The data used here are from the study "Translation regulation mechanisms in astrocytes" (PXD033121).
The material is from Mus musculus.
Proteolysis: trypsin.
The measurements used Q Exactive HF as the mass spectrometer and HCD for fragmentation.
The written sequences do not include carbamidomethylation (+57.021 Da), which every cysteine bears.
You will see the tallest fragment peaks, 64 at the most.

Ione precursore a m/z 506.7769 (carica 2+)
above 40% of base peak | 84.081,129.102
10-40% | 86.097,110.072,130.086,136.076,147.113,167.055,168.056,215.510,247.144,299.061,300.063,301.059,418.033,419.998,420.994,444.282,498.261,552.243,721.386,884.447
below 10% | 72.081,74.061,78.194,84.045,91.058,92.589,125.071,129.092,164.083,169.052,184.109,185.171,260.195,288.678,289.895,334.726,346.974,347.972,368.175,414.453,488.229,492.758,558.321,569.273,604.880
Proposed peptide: KYYNPSLK
Chance of being right: 99%
Other candidates: n/a
Modifications: none | Monoisotopic mass: 1011.5389 Da | Bonds covered: 6 of 7 | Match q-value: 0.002 | Protein: Immunoglobulin heavy variable V8-5 (Ighv8-5, A0A0A6YY60) | Location: 78-85 | Protein's organism: Mus musculus | Neutral mass: 1011.539 Da | Cleavage: one end was not made by the enzyme
Fragment ions: [(147.113, "y1"), (260.195, "y2"), (444.282, "y4"), (558.321, "y5"), (721.386, "y6"), (884.447, "y7"), (569.273, "b4"), (129.102, "y1-H2O"), (130.086, "y1-NH3"), (552.243, "b4-NH3"), (368.175, "b6-H2O^2+"), (498.261, "parent-NH3^2+"), (84.081, "immonium K-NH3"), (86.097, "immonium L/I"), (136.076, "immonium Y")]